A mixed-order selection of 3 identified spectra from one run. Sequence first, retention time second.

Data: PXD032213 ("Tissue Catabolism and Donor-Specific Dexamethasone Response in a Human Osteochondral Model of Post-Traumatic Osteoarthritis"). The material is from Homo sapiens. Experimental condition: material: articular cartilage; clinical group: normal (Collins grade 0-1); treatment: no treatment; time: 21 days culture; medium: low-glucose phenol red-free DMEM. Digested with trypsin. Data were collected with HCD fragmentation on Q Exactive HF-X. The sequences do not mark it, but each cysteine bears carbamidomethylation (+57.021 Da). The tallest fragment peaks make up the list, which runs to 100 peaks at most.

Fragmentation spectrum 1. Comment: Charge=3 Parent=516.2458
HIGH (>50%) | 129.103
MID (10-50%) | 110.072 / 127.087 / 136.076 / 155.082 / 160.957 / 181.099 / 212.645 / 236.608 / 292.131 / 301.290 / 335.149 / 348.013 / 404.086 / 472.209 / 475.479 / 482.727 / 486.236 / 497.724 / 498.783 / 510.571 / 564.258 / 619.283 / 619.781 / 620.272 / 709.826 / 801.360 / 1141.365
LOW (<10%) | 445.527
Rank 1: KYQYYSNKHCR (90%)
Marked peaks: 335.149 [y2]; 472.209 [y3]; 236.608 [y3^2]; 482.727 [y7^2]; 564.258 [y8^2]; 709.826 [y10^2]; 619.283 [y9-H2O^2]; 619.781 [y9-NH3^2]; 510.571 [parent-NH3^3]; 110.072 [imm H]; 136.076 [imm Y]
Elution time: 8.2 minutes

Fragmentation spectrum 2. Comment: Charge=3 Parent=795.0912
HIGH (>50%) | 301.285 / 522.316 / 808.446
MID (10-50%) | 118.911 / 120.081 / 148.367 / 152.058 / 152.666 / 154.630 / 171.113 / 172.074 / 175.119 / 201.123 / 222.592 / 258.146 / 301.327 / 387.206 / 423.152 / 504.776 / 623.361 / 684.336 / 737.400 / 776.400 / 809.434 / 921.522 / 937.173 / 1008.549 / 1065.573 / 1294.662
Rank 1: LGLSFNSISAVDNGSLANTPHLR (99%)
Marked peaks: 175.119 [y1]; 522.316 [y4]; 623.361 [y5]; 737.400 [y6]; 808.446 [y7]; 921.522 [y8]; 1008.549 [y9]; 504.776 [y9^2]; 1065.573 [y10]; 1294.662 [y12]; 776.400 [y15^2]; 171.113 [b2]; 201.123 [internal-LS]; 258.146 [internal-GLS]; 120.081 [imm F]
Elution time: 91.4 minutes

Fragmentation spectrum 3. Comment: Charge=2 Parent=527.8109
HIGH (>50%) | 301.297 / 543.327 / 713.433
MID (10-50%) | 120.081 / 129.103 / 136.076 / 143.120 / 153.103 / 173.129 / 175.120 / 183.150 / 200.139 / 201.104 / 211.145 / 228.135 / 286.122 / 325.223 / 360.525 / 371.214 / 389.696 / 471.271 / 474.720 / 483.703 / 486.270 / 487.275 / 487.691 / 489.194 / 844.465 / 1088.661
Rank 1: LPMGLPTGLR (99%)
Marked peaks: 175.120 [y1]; 543.327 [y5]; 713.433 [y7]; 471.271 [y9^2]; 211.145 [b2]; 183.150 [a2]; 286.122 [internal-PMG]
Elution time: 72.4 minutes